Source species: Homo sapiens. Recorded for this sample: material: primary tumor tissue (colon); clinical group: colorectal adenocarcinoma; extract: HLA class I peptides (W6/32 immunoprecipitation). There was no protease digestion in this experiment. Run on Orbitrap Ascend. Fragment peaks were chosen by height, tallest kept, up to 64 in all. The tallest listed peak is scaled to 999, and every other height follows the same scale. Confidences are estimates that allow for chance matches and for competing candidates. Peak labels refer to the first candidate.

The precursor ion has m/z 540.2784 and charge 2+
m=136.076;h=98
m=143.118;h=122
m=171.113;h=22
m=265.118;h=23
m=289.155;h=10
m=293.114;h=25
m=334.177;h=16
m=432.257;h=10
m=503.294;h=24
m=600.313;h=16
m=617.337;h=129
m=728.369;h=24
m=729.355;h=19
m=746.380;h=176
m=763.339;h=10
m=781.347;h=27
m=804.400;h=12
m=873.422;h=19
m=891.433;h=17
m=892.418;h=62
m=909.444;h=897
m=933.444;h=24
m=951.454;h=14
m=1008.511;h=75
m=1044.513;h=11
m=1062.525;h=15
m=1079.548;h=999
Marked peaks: 432.257 y3 +REK, 503.294 y4 +A, 617.337 y5 +N, 746.380 y6 +E, 909.444 y7 +Y, 1008.511 y8 +V, 171.113 b2 +AV, 334.177 b3 +Y, 804.400 b7, 933.444 b8 +E, 600.313 y5-NH3, 728.369 y6-H2O, 729.355 y6-NH3, 891.433 y7-H2O, 892.418 y7-NH3, 143.118 a2, 1079.548 prec, 265.118 int YE-CO, 293.114 int YE, 136.076 imm(Y)
Ranking:
1. AVYENAREK 0.99
Mods: none | Error: +1.4 ppm | Matched intensity: 96% | Bond coverage: 8 of 8 | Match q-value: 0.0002 | Protein's organism: Homo sapiens | Precursor neutral mass: 1078.542 Da | Order not fixed by the main ion series: none